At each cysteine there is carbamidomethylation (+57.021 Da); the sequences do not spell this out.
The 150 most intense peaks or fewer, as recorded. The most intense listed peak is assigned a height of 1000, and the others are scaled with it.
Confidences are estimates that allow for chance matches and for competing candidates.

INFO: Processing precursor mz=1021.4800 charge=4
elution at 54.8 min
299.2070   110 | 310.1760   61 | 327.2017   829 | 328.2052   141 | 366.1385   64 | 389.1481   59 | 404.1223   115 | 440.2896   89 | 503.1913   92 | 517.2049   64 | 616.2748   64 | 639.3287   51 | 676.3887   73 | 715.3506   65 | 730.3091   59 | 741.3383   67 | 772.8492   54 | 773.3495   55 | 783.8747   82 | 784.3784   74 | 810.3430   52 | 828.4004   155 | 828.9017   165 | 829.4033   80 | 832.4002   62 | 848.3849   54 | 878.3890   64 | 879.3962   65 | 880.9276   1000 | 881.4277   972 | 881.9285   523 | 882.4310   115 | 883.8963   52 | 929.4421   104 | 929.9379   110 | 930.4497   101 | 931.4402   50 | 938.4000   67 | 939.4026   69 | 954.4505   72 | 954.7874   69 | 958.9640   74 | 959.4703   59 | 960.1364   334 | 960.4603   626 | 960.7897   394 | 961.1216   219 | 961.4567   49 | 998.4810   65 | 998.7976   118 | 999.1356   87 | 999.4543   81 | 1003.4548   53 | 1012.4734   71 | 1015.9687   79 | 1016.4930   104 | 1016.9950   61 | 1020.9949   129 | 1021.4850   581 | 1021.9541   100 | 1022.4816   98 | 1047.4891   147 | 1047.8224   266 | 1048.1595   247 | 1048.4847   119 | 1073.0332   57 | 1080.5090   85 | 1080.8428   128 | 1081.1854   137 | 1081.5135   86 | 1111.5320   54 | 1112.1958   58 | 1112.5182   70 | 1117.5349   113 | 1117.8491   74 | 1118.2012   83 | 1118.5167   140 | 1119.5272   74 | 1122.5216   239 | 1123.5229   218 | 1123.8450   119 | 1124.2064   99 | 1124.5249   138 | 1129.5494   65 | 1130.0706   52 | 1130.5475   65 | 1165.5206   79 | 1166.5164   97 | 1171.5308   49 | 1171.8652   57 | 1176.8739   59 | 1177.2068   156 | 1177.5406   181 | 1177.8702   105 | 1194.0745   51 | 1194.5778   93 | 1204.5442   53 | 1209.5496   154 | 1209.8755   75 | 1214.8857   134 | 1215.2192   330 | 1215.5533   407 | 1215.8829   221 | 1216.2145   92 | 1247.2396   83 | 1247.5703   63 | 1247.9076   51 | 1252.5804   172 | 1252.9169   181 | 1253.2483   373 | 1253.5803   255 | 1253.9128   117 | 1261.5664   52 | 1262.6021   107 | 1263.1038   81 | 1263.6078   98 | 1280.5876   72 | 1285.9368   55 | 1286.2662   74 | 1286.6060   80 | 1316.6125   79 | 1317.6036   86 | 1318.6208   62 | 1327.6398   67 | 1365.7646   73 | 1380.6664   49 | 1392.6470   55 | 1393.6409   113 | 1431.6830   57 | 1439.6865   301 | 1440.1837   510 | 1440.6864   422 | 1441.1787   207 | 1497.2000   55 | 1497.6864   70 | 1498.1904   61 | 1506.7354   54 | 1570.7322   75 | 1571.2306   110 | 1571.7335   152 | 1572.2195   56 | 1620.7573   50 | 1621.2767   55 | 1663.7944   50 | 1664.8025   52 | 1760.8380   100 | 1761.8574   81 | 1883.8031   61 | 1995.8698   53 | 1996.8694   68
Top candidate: NLVIN(deam)CEVFDPQEHENINGVPPHLGHPFHWGGHER
Probability: 0.60
Next best: NLVINCEVFDPQEHENINGVPPHLGHPFHWGGHER picked at isotope +1 (prob. 0.35)
Deamidation and a 13C precursor both add about 1 Da.
Protein: Histidine-rich glycoprotein (HRG, P04196) | Precursor neutral mass: 4081.891 Da
What each peak is (best match): a3 = 299.2070, b3-17 = 310.1760, b3 = 327.2017, b3 iso1 = 328.2052, int. IN(deam)C = 389.1481, b4 = 440.2896, b6 = 715.3506, y6 = 741.3383, y13(2+) = 783.8747, y13(2+) iso1 = 784.3784, y14(2+) = 832.4002, y7 = 878.3890, y7 iso1 = 879.3962, y15(2+) = 880.9276, y15(2+) iso1 = 881.4277, y15(2+) iso2 = 881.9285, y15(2+) iso3 = 882.4310, y17(2+) = 958.9640, y17(2+) iso1 = 959.4703, y25(3+) = 960.1364, y26(3+) = 998.4810, precursor(4+) = 1021.4850, y27(3+) = 1047.4891, y27(3+) iso1 = 1047.8224, y27(3+) iso2 = 1048.1595, y27(3+) iso3 = 1048.4847, y28(3+) = 1080.5090, y28(3+) iso1 = 1080.8428, y28(3+) iso2 = 1081.1854, y28(3+) iso3 = 1081.5135, y9 = 1122.5216, y9 iso1 = 1123.5229, y9 iso2 = 1124.5249, y20(2+) = 1129.5494, b30(3+) = 1176.8739, b30(3+) iso1 = 1177.2068, b30(3+) iso2 = 1177.5406, b30(3+) iso3 = 1177.8702, y21(2+) = 1194.0745, y21(2+) iso1 = 1194.5778, b32(3+) = 1214.8857, y31(3+) = 1215.2192, y31(3+) iso1 = 1215.5533, y31(3+) iso2 = 1215.8829, y31(3+) iso3 = 1216.2145, y22(2+) = 1262.6021, y22(2+) iso1 = 1263.1038, y22(2+) iso2 = 1263.6078, y33(3+) = 1285.9368, y33(3+) iso1 = 1286.2662, y33(3+) iso2 = 1286.6060, y11 = 1316.6125, b23(2+) = 1327.6398, y25(2+) = 1439.6865, y25(2+) iso1 = 1440.1837, y25(2+) iso2 = 1440.6864, y25(2+) iso3 = 1441.1787, y26(2+) = 1497.2000, y27(2+) = 1570.7322, y27(2+) iso1 = 1571.2306, y27(2+) iso2 = 1571.7335, y14 = 1663.7944, y14 iso1 = 1664.8025, y15 = 1760.8380

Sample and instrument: Source species: Homo sapiens. Sample details: material: serum antibodies; clinical group: pemphigus; extract: desmoglein affinity-purified (bound) fraction; method: LC-MS/MS, Q Exactive Plus. Digest: trypsin. Frag. method: HCD.